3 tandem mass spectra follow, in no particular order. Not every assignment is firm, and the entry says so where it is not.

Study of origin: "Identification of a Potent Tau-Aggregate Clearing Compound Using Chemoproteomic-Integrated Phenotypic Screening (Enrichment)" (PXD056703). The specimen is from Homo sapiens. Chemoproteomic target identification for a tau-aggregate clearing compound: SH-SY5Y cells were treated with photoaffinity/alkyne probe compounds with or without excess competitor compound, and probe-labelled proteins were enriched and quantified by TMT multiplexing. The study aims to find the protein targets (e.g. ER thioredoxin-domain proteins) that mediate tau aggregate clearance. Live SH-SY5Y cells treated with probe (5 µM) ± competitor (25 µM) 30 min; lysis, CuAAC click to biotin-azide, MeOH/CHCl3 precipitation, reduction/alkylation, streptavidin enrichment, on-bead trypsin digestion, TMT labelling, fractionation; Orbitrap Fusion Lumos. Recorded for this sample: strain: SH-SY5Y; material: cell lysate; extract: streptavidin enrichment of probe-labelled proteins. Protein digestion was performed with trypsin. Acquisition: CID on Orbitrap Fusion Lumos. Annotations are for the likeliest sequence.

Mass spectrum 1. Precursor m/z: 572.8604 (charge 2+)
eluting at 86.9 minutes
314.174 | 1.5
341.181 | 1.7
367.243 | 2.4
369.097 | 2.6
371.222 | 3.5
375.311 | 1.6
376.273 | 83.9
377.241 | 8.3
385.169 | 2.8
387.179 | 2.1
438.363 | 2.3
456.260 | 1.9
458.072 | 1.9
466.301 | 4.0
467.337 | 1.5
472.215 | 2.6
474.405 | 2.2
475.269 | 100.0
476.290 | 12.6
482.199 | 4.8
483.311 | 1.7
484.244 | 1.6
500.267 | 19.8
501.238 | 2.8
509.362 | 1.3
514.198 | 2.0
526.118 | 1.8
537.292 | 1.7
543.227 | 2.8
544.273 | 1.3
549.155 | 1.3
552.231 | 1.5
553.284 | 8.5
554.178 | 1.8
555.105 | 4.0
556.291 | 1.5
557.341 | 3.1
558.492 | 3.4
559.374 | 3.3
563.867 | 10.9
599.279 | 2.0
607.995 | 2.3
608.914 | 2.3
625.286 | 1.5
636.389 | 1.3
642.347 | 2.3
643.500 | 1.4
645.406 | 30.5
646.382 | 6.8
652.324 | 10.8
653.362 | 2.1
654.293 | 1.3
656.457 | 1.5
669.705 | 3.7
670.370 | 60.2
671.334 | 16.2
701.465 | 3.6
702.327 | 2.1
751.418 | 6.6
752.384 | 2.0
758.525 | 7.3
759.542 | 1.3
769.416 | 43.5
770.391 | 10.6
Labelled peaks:
ion	m/z
y1	376.273
y5	758.525
b4	387.179
b5	500.267
b7	670.370
b6-H2O	553.284
b8-H2O	751.418
Interpretation: ADSLLAVVK(tmt) [probable, 95%]
Calculated monoisotopic mass: 1143.7066 Da; Bonds covered: 4 of 8; Precursor neutral mass: 1143.706 Da

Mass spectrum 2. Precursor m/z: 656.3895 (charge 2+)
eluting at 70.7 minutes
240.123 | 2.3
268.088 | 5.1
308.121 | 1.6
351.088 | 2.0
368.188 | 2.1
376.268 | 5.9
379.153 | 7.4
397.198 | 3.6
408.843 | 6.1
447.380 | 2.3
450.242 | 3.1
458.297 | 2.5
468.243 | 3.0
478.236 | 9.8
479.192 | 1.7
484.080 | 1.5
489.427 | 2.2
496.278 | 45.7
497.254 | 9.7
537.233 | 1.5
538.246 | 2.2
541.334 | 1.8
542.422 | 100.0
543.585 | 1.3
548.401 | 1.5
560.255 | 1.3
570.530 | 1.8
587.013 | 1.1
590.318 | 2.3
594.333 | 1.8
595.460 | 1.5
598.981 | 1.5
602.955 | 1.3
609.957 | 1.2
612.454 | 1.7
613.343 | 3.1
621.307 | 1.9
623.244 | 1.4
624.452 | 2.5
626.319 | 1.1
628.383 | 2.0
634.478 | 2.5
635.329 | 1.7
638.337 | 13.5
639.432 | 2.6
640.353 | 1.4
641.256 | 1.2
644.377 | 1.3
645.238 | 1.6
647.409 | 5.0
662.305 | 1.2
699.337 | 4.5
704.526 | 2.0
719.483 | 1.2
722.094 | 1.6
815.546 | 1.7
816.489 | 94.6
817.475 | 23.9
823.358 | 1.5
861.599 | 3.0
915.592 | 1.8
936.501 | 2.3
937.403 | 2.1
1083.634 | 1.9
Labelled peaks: no assignments
Interpretation: unassigned
Precursor neutral mass: 1310.764 Da

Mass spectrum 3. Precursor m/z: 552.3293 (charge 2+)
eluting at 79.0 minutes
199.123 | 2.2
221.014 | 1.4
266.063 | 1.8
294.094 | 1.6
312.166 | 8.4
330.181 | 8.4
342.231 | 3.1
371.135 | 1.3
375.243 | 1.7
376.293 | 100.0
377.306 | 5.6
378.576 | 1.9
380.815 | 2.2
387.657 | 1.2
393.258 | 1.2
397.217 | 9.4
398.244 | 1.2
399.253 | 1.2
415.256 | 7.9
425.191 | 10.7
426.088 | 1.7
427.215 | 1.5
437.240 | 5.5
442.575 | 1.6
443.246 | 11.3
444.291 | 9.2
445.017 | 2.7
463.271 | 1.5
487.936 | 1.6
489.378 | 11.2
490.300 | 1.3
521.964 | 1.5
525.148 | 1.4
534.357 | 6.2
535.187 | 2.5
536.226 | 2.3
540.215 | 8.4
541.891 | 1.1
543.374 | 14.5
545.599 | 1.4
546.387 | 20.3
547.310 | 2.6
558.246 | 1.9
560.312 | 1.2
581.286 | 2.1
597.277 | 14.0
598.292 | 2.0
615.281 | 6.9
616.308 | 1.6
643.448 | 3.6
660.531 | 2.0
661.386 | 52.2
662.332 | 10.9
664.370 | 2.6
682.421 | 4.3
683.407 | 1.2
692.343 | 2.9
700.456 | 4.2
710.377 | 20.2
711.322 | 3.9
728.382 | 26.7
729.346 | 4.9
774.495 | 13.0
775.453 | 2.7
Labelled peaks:
ion	m/z
y2	489.378
y3	546.387
y4	661.386
y5	774.495
y6 2+	444.291
b4	443.246
b6	615.281
b7	728.382
b3-H2O	312.166
b6-H2O	597.277
b7-H2O	710.377
a4	415.256
Interpretation: ESLIDGIK(tmt) [secure, 98%]
Calculated monoisotopic mass: 1102.6437 Da; Bonds covered: 6 of 7; Precursor neutral mass: 1102.644 Da